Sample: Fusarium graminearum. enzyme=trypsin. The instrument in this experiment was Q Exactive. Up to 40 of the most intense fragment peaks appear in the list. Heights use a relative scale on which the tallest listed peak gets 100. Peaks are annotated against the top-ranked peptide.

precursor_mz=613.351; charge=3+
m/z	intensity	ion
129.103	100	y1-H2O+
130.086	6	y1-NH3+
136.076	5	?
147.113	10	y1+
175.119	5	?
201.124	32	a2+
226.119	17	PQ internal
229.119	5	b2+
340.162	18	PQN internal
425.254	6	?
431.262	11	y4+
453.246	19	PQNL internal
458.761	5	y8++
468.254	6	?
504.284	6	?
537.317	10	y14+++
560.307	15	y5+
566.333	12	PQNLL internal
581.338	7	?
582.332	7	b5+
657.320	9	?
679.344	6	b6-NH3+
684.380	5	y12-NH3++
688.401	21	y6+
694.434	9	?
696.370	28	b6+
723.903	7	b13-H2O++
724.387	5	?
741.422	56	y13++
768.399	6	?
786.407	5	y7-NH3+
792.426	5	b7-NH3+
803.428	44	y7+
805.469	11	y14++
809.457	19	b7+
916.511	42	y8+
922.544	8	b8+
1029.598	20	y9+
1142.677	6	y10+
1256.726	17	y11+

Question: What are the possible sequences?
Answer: DLKPQNLLIDKEGNLK
ID confidence: secure, 99%